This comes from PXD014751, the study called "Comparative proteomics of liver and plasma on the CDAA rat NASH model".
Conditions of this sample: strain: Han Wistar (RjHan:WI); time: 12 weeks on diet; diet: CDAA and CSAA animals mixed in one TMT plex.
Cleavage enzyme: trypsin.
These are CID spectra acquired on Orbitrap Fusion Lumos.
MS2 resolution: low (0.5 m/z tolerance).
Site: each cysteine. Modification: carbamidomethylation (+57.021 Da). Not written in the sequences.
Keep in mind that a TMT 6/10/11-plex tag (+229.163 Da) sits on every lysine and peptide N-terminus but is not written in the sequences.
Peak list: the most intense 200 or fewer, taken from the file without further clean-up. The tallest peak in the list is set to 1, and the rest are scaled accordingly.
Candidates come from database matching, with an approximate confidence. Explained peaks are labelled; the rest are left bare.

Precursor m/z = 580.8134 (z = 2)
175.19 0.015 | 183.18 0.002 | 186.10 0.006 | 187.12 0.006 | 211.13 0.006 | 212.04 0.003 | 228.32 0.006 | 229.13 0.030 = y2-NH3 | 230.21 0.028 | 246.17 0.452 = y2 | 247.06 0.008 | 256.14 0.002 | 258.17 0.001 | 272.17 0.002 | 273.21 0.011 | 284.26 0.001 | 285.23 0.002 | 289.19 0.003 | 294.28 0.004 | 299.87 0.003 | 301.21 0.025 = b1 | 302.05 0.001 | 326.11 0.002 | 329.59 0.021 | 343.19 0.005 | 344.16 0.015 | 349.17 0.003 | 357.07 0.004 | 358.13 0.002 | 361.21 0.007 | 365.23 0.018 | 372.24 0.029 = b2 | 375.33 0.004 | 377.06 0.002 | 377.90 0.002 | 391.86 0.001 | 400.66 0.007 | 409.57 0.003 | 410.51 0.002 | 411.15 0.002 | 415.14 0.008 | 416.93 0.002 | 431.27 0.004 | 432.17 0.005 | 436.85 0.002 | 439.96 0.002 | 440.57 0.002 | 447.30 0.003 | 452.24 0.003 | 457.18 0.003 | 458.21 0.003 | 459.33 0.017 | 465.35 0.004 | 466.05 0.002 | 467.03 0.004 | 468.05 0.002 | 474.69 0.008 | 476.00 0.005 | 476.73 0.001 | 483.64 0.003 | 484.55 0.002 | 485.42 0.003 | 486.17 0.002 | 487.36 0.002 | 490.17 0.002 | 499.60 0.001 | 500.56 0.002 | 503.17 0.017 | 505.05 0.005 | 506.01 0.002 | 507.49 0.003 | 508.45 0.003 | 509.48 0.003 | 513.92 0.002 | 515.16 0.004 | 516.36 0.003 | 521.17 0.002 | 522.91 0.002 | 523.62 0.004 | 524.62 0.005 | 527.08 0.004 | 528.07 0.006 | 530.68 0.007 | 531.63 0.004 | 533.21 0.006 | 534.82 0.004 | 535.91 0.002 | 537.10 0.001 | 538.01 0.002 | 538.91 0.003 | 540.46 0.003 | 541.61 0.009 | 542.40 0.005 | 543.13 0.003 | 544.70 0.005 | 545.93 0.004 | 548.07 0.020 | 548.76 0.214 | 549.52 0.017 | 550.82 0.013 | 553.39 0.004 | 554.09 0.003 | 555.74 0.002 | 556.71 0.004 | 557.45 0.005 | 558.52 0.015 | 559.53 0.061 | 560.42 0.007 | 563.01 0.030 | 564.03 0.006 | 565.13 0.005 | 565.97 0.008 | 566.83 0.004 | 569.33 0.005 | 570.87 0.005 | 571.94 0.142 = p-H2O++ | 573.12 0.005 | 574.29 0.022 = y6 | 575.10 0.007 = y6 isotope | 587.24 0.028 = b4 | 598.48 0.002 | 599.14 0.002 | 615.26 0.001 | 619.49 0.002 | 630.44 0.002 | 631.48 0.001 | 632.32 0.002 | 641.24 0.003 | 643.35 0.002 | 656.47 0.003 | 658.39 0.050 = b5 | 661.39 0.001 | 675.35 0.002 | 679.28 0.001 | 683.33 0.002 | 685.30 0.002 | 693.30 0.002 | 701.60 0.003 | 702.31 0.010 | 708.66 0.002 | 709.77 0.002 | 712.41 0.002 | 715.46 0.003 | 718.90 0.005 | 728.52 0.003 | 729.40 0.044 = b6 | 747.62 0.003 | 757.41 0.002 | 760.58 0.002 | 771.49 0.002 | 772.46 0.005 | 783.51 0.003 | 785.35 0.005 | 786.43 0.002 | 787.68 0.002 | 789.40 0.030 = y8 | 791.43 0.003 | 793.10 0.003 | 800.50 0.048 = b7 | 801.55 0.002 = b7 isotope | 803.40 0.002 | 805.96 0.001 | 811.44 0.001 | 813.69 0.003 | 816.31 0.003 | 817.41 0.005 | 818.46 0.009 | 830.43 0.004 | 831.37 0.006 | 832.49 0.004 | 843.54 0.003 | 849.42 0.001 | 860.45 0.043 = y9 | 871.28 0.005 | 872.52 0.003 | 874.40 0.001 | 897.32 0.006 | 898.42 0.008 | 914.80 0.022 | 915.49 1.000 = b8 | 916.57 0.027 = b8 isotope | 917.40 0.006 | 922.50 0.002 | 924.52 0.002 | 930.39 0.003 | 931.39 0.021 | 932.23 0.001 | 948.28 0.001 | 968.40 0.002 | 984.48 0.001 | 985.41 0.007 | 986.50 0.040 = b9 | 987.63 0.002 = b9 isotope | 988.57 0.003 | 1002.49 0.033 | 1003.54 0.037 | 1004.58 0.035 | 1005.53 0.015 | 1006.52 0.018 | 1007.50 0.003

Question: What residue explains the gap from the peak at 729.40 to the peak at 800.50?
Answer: They sit 71.10 apart, and that matches alanine (A) (residue mass 71.04).

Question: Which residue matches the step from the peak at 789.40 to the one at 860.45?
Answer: The match is alanine (A): gap 71.05, residue mass 71.04.

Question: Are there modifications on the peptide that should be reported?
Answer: Negative.

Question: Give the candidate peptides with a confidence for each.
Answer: AASQAAADAR (99%)

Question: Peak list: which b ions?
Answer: b1, b2, b4, b5, b6, b7, b8 and b9.

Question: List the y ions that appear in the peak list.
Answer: y2, y6, y8 and y9.

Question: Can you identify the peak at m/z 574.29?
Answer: The ion y6 gives the peak at m/z 574.29; it corresponds to the last 6 residues (AAADAR), charge 1+.